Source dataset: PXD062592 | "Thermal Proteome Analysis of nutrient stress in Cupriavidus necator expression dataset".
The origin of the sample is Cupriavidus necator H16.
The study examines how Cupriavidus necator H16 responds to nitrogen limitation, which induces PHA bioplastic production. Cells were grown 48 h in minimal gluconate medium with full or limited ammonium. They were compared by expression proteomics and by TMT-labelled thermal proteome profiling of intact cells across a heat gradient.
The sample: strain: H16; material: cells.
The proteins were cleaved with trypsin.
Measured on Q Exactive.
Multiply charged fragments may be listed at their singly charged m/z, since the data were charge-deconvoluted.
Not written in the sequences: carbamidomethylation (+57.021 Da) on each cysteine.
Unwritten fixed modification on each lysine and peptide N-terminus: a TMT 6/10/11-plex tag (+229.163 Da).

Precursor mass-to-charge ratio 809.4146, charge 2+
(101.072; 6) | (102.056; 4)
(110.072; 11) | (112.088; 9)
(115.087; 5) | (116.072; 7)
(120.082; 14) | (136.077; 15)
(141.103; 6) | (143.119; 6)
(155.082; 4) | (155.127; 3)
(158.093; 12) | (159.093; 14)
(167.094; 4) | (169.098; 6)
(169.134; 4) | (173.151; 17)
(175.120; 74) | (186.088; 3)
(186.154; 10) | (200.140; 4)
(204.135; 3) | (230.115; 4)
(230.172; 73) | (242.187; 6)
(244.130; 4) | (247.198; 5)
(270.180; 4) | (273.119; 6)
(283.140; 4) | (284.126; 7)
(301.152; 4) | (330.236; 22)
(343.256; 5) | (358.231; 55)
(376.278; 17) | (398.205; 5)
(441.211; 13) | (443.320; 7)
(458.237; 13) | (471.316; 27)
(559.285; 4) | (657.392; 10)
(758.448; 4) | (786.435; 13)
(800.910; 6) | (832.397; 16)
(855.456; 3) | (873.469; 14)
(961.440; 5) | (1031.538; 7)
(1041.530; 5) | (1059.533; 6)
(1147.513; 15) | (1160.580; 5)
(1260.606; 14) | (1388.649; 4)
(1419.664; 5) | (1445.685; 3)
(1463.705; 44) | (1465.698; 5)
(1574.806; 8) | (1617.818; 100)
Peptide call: QIWESWTPADR
Confidence in the match: 99%
Modifications: only the fixed ones; Molecular formula: C71[13C]4H109N18[15N]O21; Calculated monoisotopic mass: 1616.8150 Da; Backbone bonds with an ion: 8 of 10; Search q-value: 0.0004; Taxon: Cupriavidus necator
Labelled peaks:
101.072 immonium Q
102.056 immonium E
112.088 immonium R-NH3
141.103 PA-CO internal
158.093 y1-NH3
159.093 immonium W
169.098 PA internal
175.120 y1
230.172 tag ion
273.119 y2-NH3
284.126 PAD internal
330.236 a1
358.231 b1
441.211 y4-NH3
443.320 a2
458.237 y4
471.316 b2
559.285 y5
657.392 b3
786.435 b4
800.910 precursor-NH3^2+
832.397 y7
855.456 b5-H2O
873.469 b5
961.440 y8
1041.530 b6-H2O
1059.533 b6
1147.513 y9
1160.580 b7
1260.606 y10
1617.818 precursor